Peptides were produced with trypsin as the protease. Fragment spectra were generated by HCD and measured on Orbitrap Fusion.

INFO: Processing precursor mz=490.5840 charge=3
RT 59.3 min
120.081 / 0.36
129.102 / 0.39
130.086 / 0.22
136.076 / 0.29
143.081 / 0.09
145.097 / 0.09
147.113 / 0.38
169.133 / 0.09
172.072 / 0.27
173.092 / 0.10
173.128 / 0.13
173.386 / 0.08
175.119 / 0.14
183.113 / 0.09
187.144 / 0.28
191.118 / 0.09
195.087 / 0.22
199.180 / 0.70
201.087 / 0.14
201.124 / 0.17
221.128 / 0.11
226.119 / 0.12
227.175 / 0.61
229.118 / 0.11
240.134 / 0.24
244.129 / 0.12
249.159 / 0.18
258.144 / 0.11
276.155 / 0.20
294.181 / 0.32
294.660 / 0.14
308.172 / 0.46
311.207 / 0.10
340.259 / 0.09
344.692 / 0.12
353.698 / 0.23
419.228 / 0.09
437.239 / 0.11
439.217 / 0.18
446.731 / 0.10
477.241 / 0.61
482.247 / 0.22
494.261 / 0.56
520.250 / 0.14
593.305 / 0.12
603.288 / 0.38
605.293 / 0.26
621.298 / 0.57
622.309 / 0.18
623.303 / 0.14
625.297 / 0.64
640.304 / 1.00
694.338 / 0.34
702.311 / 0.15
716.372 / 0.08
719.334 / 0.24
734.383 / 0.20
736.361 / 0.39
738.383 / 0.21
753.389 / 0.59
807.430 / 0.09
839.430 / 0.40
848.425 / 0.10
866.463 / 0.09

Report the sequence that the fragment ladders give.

Precursor at m/z 490.5840 and 3+, hence neutral mass 1468.730 Da.

Beginning at water plus a proton (19.018), read the y ions from the C-terminus:
y1 147.113: +128.095 = K
y2 294.181: +147.068 = F
y3 437.239: +143.058 = E(+14.02)
y4 494.261: +57.022 = G
y6 736.361: +242.100 = a gap that may be N + Q (this step gives no order)
From the last y ion up to MH+: 733.38 = a stretch of undetermined residues

For the b series, read from the N-terminus and start from a proton (1.007):
b ion 308.172: +307.165 = a stretch of undetermined residues
b ion 520.250: +212.078 = a gap that may be D + P (this step gives no order)
b ion 621.298: +101.048 = T
b ion 734.383: +113.085 = L/I
b ion 848.425: +114.042 = N

Across the two ladders, b 848.425 to the complement of y 494.261: 128.06 = Q

That gives [307.165 Da][212.078 Da]TLNQGE[Methyl]FK; these steps do not settle the rest. Each L may be isoleucine.

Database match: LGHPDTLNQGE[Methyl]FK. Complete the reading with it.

307.165 Da is LGH, whose residues add up to 307.164.
212.078 Da is PD, whose residues add up to 212.080.
The peptide's calculated mass is 1468.731 Da.

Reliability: 90%
Ions assigned: 621.298 b6, 494.261 y4, 308.172 b3, 736.361 y6, 129.102 y1-H2O, 603.288 b6-H2O, 147.113 y1, 120.081 imm. F, 294.181 y2, 605.293 y5-NH3, 719.334 y6-NH3, 130.086 y1-NH3, 734.383 b7, 520.250 b5, 593.305 a6, 437.239 y3, 848.425 b8, 419.228 y3-H2O, 716.372 b7-H2O